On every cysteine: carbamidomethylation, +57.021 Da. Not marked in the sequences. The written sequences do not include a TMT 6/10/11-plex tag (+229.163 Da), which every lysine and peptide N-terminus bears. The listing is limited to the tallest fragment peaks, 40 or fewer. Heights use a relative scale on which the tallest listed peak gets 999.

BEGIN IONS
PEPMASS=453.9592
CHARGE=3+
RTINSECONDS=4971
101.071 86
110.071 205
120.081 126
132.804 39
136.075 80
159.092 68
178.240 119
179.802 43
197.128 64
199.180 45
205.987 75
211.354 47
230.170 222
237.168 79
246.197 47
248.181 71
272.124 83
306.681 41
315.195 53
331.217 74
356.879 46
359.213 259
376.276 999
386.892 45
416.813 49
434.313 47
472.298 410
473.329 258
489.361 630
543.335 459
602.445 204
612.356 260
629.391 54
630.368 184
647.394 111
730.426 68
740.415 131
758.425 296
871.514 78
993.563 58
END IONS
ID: ELASQLIK 0.99
Modifications: only the fixed ones; Chemical formula: C56[13C]8H112N12[15N]2O17; Theoretical neutral mass: 1358.8539 Da; Share of listed intensity explained: 69%; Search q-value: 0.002; Source protein: Inter-alpha-trypsin inhibitor heavy chain H1 (ITIH1, A0ABI8AD18); Location: 214-221; Species: Felis catus; Measured neutral mass: 1358.856 Da; Residues the ladder does not order: none
Peaks accounted for: 376.276 [y1]; 489.361 [y2]; 602.445 [y3]; 359.213 [b1]; 472.298 [b2]; 543.335 [b3]; 630.368 [b4]; 758.425 [b5]; 871.514 [b6]; 612.356 [b4-H2O]; 740.415 [b5-H2O]; 331.217 [a1]; 730.426 [a5]; 101.071 [imm Q]; 230.170 [tag ion]

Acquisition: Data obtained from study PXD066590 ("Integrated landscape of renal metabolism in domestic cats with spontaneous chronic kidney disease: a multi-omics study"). This sample is of Felis catus origin. Sample conditions: material: kidney medulla. Protein digestion was performed with trypsin. Analysis was carried out on Orbitrap Fusion Lumos.